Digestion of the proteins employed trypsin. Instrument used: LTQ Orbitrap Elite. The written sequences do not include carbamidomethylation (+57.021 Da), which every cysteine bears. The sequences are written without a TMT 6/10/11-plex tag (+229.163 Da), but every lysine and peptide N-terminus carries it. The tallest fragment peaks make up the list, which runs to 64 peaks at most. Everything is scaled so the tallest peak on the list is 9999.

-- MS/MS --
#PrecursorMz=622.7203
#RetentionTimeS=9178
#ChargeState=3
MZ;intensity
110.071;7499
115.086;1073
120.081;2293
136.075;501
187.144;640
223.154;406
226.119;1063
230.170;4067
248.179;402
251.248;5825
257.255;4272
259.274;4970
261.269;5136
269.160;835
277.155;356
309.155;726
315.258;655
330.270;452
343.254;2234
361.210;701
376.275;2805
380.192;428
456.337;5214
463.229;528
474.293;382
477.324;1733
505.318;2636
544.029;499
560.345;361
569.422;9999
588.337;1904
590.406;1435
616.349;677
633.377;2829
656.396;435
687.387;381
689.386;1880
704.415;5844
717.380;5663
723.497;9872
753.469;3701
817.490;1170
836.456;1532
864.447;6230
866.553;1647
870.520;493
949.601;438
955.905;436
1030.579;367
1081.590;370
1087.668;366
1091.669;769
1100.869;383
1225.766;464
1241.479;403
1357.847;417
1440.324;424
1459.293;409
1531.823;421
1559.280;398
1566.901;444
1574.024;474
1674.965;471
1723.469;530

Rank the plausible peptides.
IILPGPQTIAQEK (confidence 99%)

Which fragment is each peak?
intact tag = 230.170 | a1 = 315.258 | b1 = 343.254 | y1 = 376.275 | int PGPQ = 380.192 | b2 = 456.337 | y2 = 505.318 | b3 = 569.422 | y3-NH3 = 616.349 | y3 = 633.377 | y4-NH3 = 687.387 | y4 = 704.415 | b5 = 723.497 | y5 = 817.490
Looks chimeric with: MINEFHIYLTK, 3+, precursor 623.02. Ions: b2 = 474.293 | y2 = 477.324 | b3 = 588.337 | y3 = 590.406 | b4 = 717.380 | y4 = 753.469 | b5 = 864.447 | y5 = 866.553